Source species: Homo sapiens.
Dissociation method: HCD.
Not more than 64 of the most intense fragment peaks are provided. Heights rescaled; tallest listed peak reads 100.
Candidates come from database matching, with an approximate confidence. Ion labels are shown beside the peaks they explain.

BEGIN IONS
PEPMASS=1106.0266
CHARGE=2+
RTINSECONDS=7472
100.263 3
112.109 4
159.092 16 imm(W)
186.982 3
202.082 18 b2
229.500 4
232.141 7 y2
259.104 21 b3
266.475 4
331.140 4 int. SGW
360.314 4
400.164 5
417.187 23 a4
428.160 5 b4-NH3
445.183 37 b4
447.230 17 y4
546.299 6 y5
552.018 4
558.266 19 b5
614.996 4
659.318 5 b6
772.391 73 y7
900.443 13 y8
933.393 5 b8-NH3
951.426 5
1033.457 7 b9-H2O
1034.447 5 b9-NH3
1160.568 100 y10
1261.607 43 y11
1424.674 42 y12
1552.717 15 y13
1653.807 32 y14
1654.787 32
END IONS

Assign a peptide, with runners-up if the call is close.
{"NSGWITQYTPYQPEVSQGR": "almost certain, 99%"}

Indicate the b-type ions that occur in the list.
b2, b3, b4, b5 and b6.

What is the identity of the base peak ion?
Peak m/z 1160.568 -> y10: the last 10 residues (PYQPEVSQGR), charge 1+.